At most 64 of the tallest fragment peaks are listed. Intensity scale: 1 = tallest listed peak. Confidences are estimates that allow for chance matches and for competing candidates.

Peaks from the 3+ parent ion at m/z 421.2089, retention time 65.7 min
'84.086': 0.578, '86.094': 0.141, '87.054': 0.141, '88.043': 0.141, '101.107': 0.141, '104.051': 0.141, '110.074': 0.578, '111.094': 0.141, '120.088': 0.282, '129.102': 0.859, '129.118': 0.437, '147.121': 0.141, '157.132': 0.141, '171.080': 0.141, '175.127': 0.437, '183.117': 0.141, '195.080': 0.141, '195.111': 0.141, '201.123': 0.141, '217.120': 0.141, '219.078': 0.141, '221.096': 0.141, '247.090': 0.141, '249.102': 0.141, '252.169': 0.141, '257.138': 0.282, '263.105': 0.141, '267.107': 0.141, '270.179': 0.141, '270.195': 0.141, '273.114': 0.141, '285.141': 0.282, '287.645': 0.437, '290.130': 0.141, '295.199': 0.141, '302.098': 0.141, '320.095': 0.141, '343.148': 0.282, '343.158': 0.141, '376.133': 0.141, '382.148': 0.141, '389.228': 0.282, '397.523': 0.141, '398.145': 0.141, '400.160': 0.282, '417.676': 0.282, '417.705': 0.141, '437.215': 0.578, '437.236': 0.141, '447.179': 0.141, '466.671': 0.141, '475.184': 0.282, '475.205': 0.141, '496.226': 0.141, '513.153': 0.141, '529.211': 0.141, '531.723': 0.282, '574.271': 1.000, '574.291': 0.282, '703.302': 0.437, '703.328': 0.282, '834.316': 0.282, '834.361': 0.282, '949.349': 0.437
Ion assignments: y4+ at 574.271, H immonium at 110.074, y3+ at 437.215, y4++ at 287.645, y7+ at 949.349, int. HFD at 400.160, y6++ at 417.676, y8++ at 531.723, y5+ at 703.328, y6+ at 834.361, L/I immonium at 86.094, K immonium at 101.107, M immonium at 104.051, b2-NH3+ at 183.117, y2-NH3+ at 273.114, y5-H2O++ at 343.158, y9+++ at 397.523, int. MEH at 398.145, y7-NH3++ at 466.671, y7++ at 475.205, int. EHFD at 529.211
Suggested sequence: AKLDMEHFDR
How sure: near certain, 98%
Mods: none; Error: +10.1 ppm; Intensity explained: 39%; Protein's organism: Helicobacter pylori; Neutral mass: 1260.605 Da; Residues the ladder does not order: F8-R10

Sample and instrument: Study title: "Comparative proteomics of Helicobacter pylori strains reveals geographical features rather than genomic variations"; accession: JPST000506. Sample details: organism: Helicobacter pylori. Digestion protease: trypsin.